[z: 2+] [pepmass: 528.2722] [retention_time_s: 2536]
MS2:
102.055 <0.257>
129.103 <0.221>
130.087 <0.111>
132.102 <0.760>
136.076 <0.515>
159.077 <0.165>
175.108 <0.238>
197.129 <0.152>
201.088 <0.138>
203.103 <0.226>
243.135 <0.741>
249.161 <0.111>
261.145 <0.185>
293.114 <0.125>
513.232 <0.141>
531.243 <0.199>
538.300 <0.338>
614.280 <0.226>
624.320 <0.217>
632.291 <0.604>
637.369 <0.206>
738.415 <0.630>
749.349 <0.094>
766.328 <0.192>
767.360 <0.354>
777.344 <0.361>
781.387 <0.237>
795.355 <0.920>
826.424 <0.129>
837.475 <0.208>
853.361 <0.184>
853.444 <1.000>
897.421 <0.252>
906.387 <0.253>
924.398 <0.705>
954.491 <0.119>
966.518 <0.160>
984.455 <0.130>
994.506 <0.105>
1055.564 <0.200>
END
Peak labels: [(853.444, "y7"), (738.415, "y6"), (136.076, "imm Y"), (538.300, "y4"), (175.108, "a2"), (203.103, "b2"), (637.369, "y5"), (954.491, "y8")]
Sequence: TTDTVIRSY, secure
Modifications: none
Calculated monoisotopic mass: 1054.5295 Da
Error: +0.3 ppm
Matched intensity: 27%
Protein: SET domain-containing protein 4 (SETD4, Q9NVD3)
Species: Homo sapiens
Measured neutral mass: 1054.530 Da

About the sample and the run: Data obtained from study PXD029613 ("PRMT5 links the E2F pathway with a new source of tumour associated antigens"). The sample was obtained from Homo sapiens. Sample details: strain: HCT116; material: colon cancer cells. These are peptides measured without any protease digest. Spectra from Orbitrap Fusion Lumos.